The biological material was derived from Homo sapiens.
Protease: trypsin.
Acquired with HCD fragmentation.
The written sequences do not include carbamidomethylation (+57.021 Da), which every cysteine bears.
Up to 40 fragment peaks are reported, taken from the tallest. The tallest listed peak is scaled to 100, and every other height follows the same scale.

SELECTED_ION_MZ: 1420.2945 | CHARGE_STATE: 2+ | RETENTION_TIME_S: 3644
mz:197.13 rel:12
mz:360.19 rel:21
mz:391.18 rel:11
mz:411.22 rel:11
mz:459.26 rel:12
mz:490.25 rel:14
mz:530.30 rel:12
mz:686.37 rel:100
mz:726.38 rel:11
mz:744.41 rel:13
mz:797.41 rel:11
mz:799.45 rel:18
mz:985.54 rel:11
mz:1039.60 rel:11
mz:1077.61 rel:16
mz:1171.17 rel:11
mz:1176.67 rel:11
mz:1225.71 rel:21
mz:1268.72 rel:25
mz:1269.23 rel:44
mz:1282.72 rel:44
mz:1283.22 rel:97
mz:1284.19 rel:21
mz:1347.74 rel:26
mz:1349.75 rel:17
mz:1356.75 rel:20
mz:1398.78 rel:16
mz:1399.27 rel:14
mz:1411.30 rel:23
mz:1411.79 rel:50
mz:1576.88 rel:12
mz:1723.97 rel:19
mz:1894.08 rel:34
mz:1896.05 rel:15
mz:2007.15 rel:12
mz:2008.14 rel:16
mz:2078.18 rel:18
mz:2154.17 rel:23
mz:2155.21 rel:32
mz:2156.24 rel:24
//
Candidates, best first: {"TTTPVYVALGIFVQHRVSALPVVDEK": 0.99}
Formula: C131H211N33O37 | Precursor mass error: +3.5 ppm | Matched intensity: 75% | Protein match: 5'-AMP-activated protein kinase subunit gamma-1 (PRKAG1, P54619) | Taxon: Homo sapiens
Peak identities: {"internal PV": 197.13, "internal PVY": 360.19, "y3": 391.18, "internal PVVD": 411.22, "internal PVYV": 459.26, "y4": 490.25, "internal PVYVA": 530.30, "y6": 686.37, "b7-18": 744.41, "y7": 799.45, "b18(2+)": 985.54, "y19(2+)": 1039.60, "b20(2+)": 1077.61, "y23(2+)": 1268.72, "y23(2+)+i": 1269.23, "b24(2+)": 1282.72, "b24(2+)+i": 1283.22, "y12": 1349.75, "parent-18(2+)": 1411.30, "parent-17(2+)": 1411.79, "y14": 1576.88, "y15": 1723.97, "y17": 1894.08, "y18": 2007.15, "y18+i": 2008.14, "y19": 2078.18, "b20": 2154.17}